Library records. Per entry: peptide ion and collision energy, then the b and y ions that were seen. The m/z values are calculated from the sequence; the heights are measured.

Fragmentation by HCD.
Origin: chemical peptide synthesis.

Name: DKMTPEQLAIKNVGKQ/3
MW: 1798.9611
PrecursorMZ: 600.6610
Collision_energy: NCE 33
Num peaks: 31
147.076 100 y1
244.129 66 b2
275.171 19 y2
332.193 30 y3
337.203 5 y6^2
351.660 7 b6^2
375.170 30 b3
415.689 7 b7^2
429.264 5 y8^2
431.261 14 y4
476.217 43 b4
545.304 29 y5
549.835 11 y10^2
573.270 5 b5
614.356 8 y11^2
662.883 100 y12^2
673.399 46 y6
702.313 12 b6
713.407 47 y13^2
778.927 21 y14^2
786.483 30 y7
827.453 8 b15^2
830.371 23 b7
857.520 44 y8
943.455 9 b8
970.604 22 y9
1014.492 10 b9
1098.663 9 y10
1127.577 4 b10
1227.706 6 y11
1324.758 9 y12

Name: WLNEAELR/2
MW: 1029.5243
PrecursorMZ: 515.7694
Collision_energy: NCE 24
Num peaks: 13
175.119 4 y1
288.203 9 y2
300.171 28 b2
366.188 1 y6^2
414.214 4 b3
417.246 6 y3
422.730 1 y7^2
488.283 15 y4
543.256 2 b4
617.325 13 y5
731.368 100 y6
743.336 1 b6
844.452 20 y7

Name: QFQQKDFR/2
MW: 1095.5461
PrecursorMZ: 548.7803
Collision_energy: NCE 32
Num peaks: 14
175.119 11 y1
276.134 6 b2
322.187 100 y2
404.193 5 b3
411.217 2 y6^2
437.214 12 y3
484.751 7 y7^2
532.251 4 b4
565.309 12 y4
660.346 1 b5
693.368 18 y5
775.373 4 b6
821.426 20 y6
968.495 4 y7